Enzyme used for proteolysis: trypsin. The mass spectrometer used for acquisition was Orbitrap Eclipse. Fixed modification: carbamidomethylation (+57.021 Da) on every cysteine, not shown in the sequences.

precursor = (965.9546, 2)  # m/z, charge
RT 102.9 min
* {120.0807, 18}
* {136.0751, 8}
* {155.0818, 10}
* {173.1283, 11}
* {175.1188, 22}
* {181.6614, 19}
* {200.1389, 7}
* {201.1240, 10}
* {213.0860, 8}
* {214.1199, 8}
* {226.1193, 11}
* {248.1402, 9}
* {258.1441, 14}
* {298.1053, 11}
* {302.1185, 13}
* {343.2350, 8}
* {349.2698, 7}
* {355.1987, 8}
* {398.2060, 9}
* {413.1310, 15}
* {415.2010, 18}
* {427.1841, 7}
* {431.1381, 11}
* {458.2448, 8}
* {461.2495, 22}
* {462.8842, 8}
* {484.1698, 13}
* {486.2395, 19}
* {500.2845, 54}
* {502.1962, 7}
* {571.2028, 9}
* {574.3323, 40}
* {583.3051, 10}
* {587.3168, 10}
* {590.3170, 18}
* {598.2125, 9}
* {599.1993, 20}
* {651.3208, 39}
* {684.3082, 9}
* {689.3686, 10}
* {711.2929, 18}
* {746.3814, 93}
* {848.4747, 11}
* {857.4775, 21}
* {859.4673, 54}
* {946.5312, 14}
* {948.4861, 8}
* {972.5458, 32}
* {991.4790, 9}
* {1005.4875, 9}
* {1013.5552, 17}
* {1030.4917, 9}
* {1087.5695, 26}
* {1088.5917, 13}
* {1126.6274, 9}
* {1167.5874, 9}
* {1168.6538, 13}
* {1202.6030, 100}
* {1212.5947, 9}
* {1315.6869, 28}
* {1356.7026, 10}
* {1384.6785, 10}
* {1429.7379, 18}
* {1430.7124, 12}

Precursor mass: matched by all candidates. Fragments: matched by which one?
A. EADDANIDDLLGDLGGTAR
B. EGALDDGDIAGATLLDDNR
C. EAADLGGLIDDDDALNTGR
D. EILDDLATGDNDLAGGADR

Choice A, EADDANIDDLLGDLGGTAR.

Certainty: high, 99%
Fragment assignments:
- y12+, 1202.6030
- y8+, 746.3814
- y9+, 859.4673
- y6+, 574.3323
- y10+, 972.5458
- y13+, 1315.6869
- y11+, 1087.5695
- y1+, 175.1188
- y5+, 461.2495
- b6-NH3+, 599.1993
- y14+, 1429.7379
- b7-H2O+, 711.2929
- b4-H2O+, 413.1310
- b5-H2O+, 484.1698
- b4+, 431.1381
- b3-H2O+, 298.1053
- y7+, 689.3686
- b6-H2O+, 598.2125